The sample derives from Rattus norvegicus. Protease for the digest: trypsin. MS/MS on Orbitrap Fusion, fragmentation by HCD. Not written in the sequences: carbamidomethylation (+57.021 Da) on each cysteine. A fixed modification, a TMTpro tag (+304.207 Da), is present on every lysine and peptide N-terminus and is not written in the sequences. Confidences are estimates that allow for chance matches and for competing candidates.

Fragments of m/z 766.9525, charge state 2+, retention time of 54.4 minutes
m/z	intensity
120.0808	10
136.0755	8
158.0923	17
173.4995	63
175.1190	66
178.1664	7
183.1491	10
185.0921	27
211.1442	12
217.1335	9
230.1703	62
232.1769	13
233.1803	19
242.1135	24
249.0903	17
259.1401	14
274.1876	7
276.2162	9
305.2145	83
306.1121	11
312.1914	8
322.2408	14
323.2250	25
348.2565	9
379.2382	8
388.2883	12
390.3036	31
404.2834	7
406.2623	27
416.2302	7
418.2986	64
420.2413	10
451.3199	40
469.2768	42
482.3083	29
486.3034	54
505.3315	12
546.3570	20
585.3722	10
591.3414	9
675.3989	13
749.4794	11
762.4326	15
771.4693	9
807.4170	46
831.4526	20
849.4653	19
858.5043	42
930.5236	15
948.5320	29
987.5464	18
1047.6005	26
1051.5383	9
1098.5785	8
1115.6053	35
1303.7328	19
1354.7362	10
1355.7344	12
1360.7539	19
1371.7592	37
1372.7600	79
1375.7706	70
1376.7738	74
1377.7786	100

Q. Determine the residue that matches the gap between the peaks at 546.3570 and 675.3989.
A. Delta = 129.0419; match: glutamate (E) (residue mass 129.0426).

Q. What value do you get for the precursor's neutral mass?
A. M = (m/z − 1.00728) × 2 = 1531.890 Da.

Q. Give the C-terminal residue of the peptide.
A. Arginine, i.e. R.

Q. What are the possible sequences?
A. LQESSVVPLTR (prob. 0.99)

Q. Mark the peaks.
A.
* 305.2145 = whole tag
* 175.1190 = y1
* 418.2986 = b1
* 486.3034 = y4
* 858.5043 = y8
* 469.2768 = y4-NH3
* 1115.6053 = y10
* 390.3036 = a1
* 948.5320 = b6
* 1047.6005 = b7
* 831.4526 = b5-H2O
* 546.3570 = b2
* 849.4653 = b5
* 987.5464 = y9
* 158.0923 = y1-NH3
* 930.5236 = b6-H2O
* 762.4326 = b4
* 259.1401 = y2-NH3
* 675.3989 = b3
* 585.3722 = y5
* 771.4693 = y7
* 312.1914 = int. PLT
* 1098.5785 = y10-NH3